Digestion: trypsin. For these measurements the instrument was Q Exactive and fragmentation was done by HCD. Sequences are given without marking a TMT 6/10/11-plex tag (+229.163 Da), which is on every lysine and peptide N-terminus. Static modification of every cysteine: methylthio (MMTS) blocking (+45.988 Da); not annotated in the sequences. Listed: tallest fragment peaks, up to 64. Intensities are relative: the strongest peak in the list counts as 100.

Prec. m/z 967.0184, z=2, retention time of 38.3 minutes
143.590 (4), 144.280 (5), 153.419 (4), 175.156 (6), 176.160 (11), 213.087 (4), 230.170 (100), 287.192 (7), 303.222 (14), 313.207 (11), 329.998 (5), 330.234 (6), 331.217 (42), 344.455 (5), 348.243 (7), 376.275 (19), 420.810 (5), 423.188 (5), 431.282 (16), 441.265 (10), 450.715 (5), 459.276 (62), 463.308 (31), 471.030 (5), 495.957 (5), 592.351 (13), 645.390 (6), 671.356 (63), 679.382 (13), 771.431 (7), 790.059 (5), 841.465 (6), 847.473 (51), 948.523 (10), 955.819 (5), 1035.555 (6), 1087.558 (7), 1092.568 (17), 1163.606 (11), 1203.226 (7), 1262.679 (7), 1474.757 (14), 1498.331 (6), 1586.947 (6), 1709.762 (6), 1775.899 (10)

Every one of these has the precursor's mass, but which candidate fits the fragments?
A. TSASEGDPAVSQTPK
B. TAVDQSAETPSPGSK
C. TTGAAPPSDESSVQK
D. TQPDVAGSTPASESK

D, i.e. TQPDVAGSTPASESK. How many b and y ions match? 2 for A, 3 for B, 2 for C and 15 for D.

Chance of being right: 99%
Peak labels:
  213.087 int(PD)
  230.170 tag ion
  303.222 a1
  331.217 b1
  376.275 y1
  431.282 a2
  441.265 b2-H2O
  459.276 b2
  463.308 y2
  592.351 y3
  671.356 b4
  679.382 y4
  841.465 b6
  847.473 y6
  948.523 y7
  1035.555 y8
  1092.568 y9
  1163.606 y10
  1262.679 y11
  1474.757 y13